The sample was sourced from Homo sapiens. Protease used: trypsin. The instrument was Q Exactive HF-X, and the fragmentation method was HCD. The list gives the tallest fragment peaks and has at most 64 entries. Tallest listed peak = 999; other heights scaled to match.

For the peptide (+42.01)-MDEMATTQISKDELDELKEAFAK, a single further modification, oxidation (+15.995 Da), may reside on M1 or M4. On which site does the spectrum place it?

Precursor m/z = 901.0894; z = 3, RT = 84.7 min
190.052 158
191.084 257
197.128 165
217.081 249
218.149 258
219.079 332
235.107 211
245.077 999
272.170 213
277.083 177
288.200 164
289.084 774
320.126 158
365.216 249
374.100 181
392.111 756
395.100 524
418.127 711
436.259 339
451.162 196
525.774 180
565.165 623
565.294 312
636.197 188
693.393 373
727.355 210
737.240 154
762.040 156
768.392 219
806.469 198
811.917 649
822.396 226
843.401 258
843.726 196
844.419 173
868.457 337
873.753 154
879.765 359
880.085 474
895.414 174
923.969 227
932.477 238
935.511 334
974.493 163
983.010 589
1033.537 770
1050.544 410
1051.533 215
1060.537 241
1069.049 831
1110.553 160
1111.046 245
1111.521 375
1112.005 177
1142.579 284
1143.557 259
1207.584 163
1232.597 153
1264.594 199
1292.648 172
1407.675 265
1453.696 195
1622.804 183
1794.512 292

The modification is placed on M4, which gives (+42.01)-MDEM(+15.99)ATTQISKDELDELKEAFAK. The ion evidence from b2 at 289.084, b3 at 418.127 and y20++ at 1142.579 matches a modified M4 and not a modification on M1.

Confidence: 0.99
Matched peaks: 191.08: int. M(+15.99)A-CO; 217.08: int. DE-CO; 218.15: y2; 219.08: int. M(+15.99)A; 245.08: int. DE; 277.08: int. EM(+15.99); 289.08: b2; 320.13: int. M(+15.99)AT; 365.22: y3; 374.10: int. DEM(+15.99)-H2O; 392.11: int. DEM(+15.99); 418.13: b3; 436.26: y4; 525.77: y9++; 565.17: b4; 565.29: y5; 636.20: b5; 693.39: y6; 737.24: b6; 768.39: y13++; 806.47: y7; 811.92: y14++; 843.40: y22+++; 868.46: y15++; 895.41: precursor-NH3+++; 923.97: y16-NH3++; 932.48: y16++; 935.51: y8; 974.49: y17-NH3++; 983.01: y17++; 1033.54: y18++; 1050.54: y9; 1060.54: y19-NH3++; 1069.05: y19++; 1142.58: y20++; 1232.60: y22-CH4SO++; 1264.59: y22++; 1292.65: y11; 1407.68: y12; 1622.80: y14